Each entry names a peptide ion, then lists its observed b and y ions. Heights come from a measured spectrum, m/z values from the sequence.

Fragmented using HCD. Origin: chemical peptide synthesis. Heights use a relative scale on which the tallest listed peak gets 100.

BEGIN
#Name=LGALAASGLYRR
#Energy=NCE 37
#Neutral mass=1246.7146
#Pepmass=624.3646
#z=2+
Product m/z	Int.	label
171.11	55	b2
175.12	46	y1
242.15	100	b3
331.22	1	y2
355.23	8	b4
376.21	3	y6^2
411.73	7	y7^2
426.27	5	b5
447.25	10	y8^2
494.28	2	y3
497.31	1	b6
503.79	18	y9^2
539.31	13	y10^2
567.82	24	y11^2
607.37	1	y4
664.39	7	y5
751.42	15	y6
822.46	23	y7
893.50	24	y8
1006.58	5	y9
1073.61	7	b11
1134.64	3	y11
END

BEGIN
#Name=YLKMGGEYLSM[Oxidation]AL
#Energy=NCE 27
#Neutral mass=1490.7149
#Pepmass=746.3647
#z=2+
Product m/z	Int.	label
132.10	18	y1
203.14	59	y2
277.15	51	b2
350.17	57	y3
405.25	14	b3
437.21	73	y4
471.72	10	b8^2
528.27	13	b9^2
536.29	29	b4
550.29	25	y5
571.78	20	b10^2
593.31	13	b5
645.30	34	b11^2
650.33	8	b6
664.83	6	y12^2
680.82	33	b12^2
713.35	17	y6
779.38	92	b7
899.42	2	y8
942.44	57	b8
1055.52	100	b9
1087.48	16	y10
1142.56	41	b10
1215.57	64	y11
1289.59	25	b11
1328.66	2	y12
1360.63	12	b12
END

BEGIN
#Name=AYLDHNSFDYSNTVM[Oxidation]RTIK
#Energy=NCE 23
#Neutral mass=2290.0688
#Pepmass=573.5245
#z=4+
Product m/z	Int.	label
147.11	1	y1
235.11	15	b2
260.20	1	y2
300.64	1	b5^2
348.19	1	b3
355.86	1	y9^3
357.66	1	b6^2
401.18	1	b7^2
410.22	1	y10^3
432.75	1	y7^2
448.56	1	y11^3
474.71	1	b8^2
489.77	1	y8^2
497.58	1	y12^3
517.35	1	y4
526.59	1	y13^3
532.23	2	b9^2
533.29	5	y9^2
600.28	1	b5
610.29	6	y15^3
613.76	1	b10^2
614.82	8	y10^2
648.64	14	y16^3
664.38	1	y5
672.33	19	y11^2
686.33	100	y17^3
714.32	1	b6
740.68	14	y18^3
745.87	4	y12^2
763.45	1	y6
764.82	1	b13^2
789.39	2	y13^2
801.35	2	b7
846.41	2	y14^2
914.94	1	y15^2
948.42	1	b8
972.45	1	y16^2
1063.45	1	b9
END

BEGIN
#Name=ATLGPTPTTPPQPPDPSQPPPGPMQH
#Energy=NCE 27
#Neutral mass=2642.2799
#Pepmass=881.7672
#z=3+
Product m/z	Int.	label
156.08	5	y1
382.18	4	y7^2
430.71	29	y8^2
541.30	6	b6
586.78	2	y11^2
666.30	7	y6
741.35	100	y14^2
763.36	12	y7
840.45	18	b9
853.90	2	y16^2
860.41	51	y8
902.43	24	y17^2
1052.00	2	y20^2
1162.61	31	b12
1172.55	8	y11
1384.63	3	y13
1471.74	5	b15
1481.68	7	y14
END

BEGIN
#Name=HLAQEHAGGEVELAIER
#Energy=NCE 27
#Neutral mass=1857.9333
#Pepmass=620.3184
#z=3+
Product m/z	Int.	label
175.12	14	y1
251.15	66	b2
301.19	1	y5^2
304.16	6	y2
322.19	6	b3
358.68	92	b6^2
394.20	51	b7^2
415.24	2	y7^2
417.25	10	y3
422.71	25	b8^2
450.25	4	b4
451.22	13	b9^2
488.28	23	y4
515.74	60	b10^2
565.27	31	b11^2
572.30	3	y11^2
579.29	25	b5
601.37	29	y5
629.79	42	b12^2
640.83	18	y12^2
686.34	14	b13^2
705.35	6	y13^2
716.35	11	b6
721.85	9	b14^2
730.41	43	y6
769.38	6	y14^2
787.38	4	b7
804.90	100	y15^2
829.48	26	y7
842.92	2	b16^2
844.41	1	b8
861.44	42	y16^2
958.52	7	y8
1015.54	13	y9
1030.47	2	b10
1072.56	51	y10
1129.54	1	b11
1143.60	29	y11
1280.66	2	y12
1409.70	1	y13
END

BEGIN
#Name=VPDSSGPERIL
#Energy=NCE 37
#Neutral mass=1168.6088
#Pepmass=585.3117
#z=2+
Product m/z	Int.	label
132.10	2	y1
197.13	6	b2
245.19	1	y2
312.16	5	b3
314.19	3	y5^2
342.71	1	y6^2
399.19	2	b4
401.29	9	y3
429.74	1	y8^2
463.22	2	b9^2
486.22	1	b5
519.76	1	b10^2
530.33	2	y4
535.78	49	y10^2
543.24	1	b6
627.38	26	y5
684.40	48	y6
771.44	41	y7
858.47	96	y8
925.44	1	b9
973.49	100	y9
1070.55	29	y10
END

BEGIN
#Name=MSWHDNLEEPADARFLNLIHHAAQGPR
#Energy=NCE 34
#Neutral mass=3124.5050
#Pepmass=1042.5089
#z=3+
Product m/z	Int.	label
175.12	8	y1
272.17	5	y2
437.23	8	y8^2
528.29	5	y5
542.22	7	b4
599.33	12	y6
657.24	10	b5
736.38	13	y7
771.29	9	b6
850.98	100	y15^2
873.44	18	y8
884.37	5	b7
986.53	7	y9
992.53	47	y18^2
1057.06	17	y19^2
1121.58	29	y20^2
1178.12	11	y21^2
1235.14	21	y22^2
1292.65	34	y23^2
1361.18	6	y24^2
END

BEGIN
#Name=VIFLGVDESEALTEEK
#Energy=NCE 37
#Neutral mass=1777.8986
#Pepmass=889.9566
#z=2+
Product m/z	Int.	label
147.11	7	y1
213.16	100	b2
276.16	14	y2
360.23	28	b3
405.20	7	y3
506.25	35	y4
530.33	3	b5
619.33	18	y5
690.37	23	y6
819.41	7	y7
906.44	11	y8
1035.48	8	y9
1150.51	20	y10
1249.58	6	y11
1306.60	24	y12
1419.68	4	y13
1566.75	3	y14
END

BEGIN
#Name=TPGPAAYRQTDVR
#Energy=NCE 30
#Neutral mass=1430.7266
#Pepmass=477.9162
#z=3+
Product m/z	Int.	label
175.12	7	y1
199.11	10	b2
256.13	3	b3
274.19	93	y2
469.25	3	y7^2
490.26	1	y4
504.76	9	y8^2
540.28	15	y9^2
579.78	4	b11^2
588.81	38	y10^2
617.32	100	y11^2
618.32	10	y5
665.85	21	y12^2
END

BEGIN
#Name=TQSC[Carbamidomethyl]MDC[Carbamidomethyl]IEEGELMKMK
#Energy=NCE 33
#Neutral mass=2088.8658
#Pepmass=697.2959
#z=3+
Product m/z	Int.	label
147.11	83	y1
230.11	100	b2
278.15	46	y2
317.15	12	b3
406.25	42	y3
477.18	9	b4
537.29	43	y4
608.22	28	b5
650.37	33	y5
684.32	15	y11^2
723.24	12	b6
779.42	9	y6
807.36	9	y13^2
836.44	88	y7
930.89	53	y15^2
965.48	87	y8
1094.52	93	y9
1207.61	34	y10
1367.64	15	y11
1482.66	25	y12
END

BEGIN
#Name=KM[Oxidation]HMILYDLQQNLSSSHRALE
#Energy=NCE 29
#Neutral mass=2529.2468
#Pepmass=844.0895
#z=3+
Product m/z	Int.	label
148.06	7	y1
261.14	8	y2
276.14	14	b2
385.71	6	b6^2
400.21	4	y7^2
413.20	6	b3
443.72	14	y8^2
467.24	4	b7^2
488.28	17	y4
500.26	8	y9^2
524.75	38	b8^2
544.24	13	b4
557.29	7	y10^2
581.29	14	b9^2
621.32	10	y11^2
625.34	16	y5
645.32	17	b10^2
657.32	20	b5
685.34	8	y12^2
709.35	11	b11^2
712.37	20	y6
741.89	12	y13^2
766.37	15	b12^2
770.41	15	b6
799.40	45	y14^2
799.41	45	y7
822.92	8	b13^2
880.93	8	y15^2
886.44	100	y8
933.47	12	b7
937.47	16	y16^2
994.02	13	y17^2
999.52	26	y9
1048.50	17	b8
1059.54	9	y18^2
1113.56	39	y10
1128.07	16	y19^2
1135.56	5	b19^2
1161.58	13	b9
1241.62	20	y11
1289.64	5	b10
1369.68	6	y12
END

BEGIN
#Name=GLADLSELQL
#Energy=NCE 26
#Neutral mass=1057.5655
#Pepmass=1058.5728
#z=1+
Product m/z	Int.	label
171.11	2	b2
242.15	15	b3
260.16	16	y2
357.18	18	b4
373.24	10	y3
470.26	38	b5
502.29	7	y4
557.29	19	b6
589.32	15	y5
686.34	97	b7
702.40	6	y6
799.42	100	b8
817.43	4	y7
888.47	4	y8
927.48	58	b9
END

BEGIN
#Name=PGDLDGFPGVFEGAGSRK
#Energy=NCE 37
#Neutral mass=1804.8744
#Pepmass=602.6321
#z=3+
Product m/z	Int.	label
147.11	24	y1
155.08	35	b2
270.11	43	b3
288.17	6	y6^2
352.69	5	y7^2
383.19	16	b4
426.22	12	y8^2
447.27	10	y4
498.22	24	b5
518.30	14	y5
552.79	21	y11^2
555.24	10	b6
575.33	100	y6
702.31	25	b7
704.37	52	y7
851.44	59	y8
856.38	32	b9
955.45	8	b10
1007.53	17	y10
1104.58	24	y11
END

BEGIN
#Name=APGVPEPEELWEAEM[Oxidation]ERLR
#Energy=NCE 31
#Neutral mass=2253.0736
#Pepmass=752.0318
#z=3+
Product m/z	Int.	label
169.10	8	b2
175.12	4	y1
226.12	27	b3
288.20	1	y2
325.19	22	b4
444.30	1	y3
674.84	1	y10^2
720.38	1	y5
739.36	1	y11^2
803.88	1	y12^2
852.41	23	y13^2
916.93	4	y14^2
920.46	1	y7
965.45	100	y15^2
1014.99	1	y16^2
1043.50	9	y17^2
END